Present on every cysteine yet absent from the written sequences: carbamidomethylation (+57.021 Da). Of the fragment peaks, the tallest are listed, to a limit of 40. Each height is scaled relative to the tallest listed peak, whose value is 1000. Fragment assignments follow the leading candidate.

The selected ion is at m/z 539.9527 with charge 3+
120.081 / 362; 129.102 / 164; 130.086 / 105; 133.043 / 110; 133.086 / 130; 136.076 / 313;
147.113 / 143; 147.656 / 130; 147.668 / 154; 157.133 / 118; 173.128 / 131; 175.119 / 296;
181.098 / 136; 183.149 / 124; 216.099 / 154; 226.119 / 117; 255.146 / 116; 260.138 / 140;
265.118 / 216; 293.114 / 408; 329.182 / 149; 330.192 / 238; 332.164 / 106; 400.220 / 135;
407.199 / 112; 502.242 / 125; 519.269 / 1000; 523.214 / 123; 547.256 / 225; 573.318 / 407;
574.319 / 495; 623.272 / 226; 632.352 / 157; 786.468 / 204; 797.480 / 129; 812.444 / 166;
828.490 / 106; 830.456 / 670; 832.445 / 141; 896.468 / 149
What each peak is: 175.119 y1 +R, 519.269 y4 +PGW[+3.9949], 260.138 y4++, 632.352 y5 +I, 830.456 y7 +PT, 216.099 b2 +TN, 329.182 b3 +L, 400.220 b4 +A, 547.256 b5 +M[+15.9949], 502.242 y4-NH3, 812.444 y7-H2O, 332.164 internal LAM[+15.9949]
Peptide candidates:
- TNLAM[+15.9949]LQPTIPGW[+3.9949]R - 0.85
- something else - 0.15
Modifications: oxidation on M5 and oxidation to kynurenine on W13; Molecular formula: C71H116N20O21S; Bond coverage: 8 of 13; Taxon: Mycobacterium tuberculosis; Residues whose order the peaks leave open: T1-N2, L6-Q7, P8-T9, P11-W13

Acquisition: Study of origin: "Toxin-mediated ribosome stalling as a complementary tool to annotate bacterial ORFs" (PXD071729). The sample derives from Mycobacterium tuberculosis H37Rv. Protein digestion was performed with trypsin. Mass spectrometer used: Orbitrap Eclipse.